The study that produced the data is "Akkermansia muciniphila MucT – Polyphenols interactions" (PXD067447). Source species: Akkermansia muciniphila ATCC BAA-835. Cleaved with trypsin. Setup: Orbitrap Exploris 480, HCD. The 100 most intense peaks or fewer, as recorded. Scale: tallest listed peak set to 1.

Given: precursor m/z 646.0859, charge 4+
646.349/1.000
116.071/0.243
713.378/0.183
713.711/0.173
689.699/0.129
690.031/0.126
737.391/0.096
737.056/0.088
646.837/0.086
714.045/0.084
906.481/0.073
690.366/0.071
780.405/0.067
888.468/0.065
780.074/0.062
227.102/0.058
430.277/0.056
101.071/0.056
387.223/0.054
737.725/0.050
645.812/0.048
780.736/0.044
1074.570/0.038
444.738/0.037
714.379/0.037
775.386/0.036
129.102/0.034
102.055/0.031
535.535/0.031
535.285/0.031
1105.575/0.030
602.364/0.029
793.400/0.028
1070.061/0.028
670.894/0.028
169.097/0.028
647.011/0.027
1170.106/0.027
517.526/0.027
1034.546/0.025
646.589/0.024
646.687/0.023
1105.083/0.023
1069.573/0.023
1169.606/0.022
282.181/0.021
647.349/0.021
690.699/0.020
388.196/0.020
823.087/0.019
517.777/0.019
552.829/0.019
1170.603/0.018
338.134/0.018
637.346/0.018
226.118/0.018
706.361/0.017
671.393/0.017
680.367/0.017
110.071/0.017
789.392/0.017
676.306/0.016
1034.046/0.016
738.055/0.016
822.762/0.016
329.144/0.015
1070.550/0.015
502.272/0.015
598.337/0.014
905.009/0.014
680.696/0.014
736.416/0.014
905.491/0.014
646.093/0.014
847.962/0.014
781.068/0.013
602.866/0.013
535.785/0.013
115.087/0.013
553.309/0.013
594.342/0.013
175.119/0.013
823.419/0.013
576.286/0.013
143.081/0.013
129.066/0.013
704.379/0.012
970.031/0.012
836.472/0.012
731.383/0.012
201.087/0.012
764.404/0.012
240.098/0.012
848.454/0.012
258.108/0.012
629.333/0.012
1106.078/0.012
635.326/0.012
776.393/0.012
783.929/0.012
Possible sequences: {"AAGEKHGIKVIVHMLSHEEAAEQP": "50%", "AAGEKHGLKVIVHMLSHEEAAEQP": "50%"}
Leucine and isoleucine cannot be told apart here.
Observed mass: 2580.314 Da
Marked peaks, assuming the first:
116.071 y1
143.081 b2
329.144 b4
764.404 b8
552.829 b11^2
602.364 b12^2
670.894 b13^2
736.416 b14^2
836.472 b16^2
905.009 b17^2
1034.046 b19^2
689.699 b19^3
1069.573 b20^2
713.378 b20^3
1105.083 b21^2
737.056 b21^3
1169.606 b22^2
780.074 b22^3
822.762 b23^3
226.118 y2-H2O
227.102 y2-NH3
576.286 b6-H2O
115.087 a2
129.066 internal-AG
201.087 internal-EA
240.098 internal-EQ-H2O
258.108 internal-EQ
101.071 imm Q
102.055 imm E
110.071 imm H
602.866 b12^2+i
671.393 b13^2+i
690.031 b19^3+i
690.366 b19^3+2i
690.699 b19^3+3i
713.711 b20^3+i
714.045 b20^3+2i
714.379 b20^3+3i
737.391 b21^3+i
737.725 b21^3+2i
738.055 b21^3+3i
780.405 b22^3+i
780.736 b22^3+2i
781.068 b22^3+3i
1034.546 b19^2+i
1105.575 b21^2+i
1106.078 b21^2+2i
1170.106 b22^2+i
1170.603 b22^2+2i
Another precursor seems to contribute: HGQAVAAASLPALS (2+, m/z 646.85): y4 387.223, b7 635.326, b8 706.361, b9 793.400, b10 906.481, b12 1074.570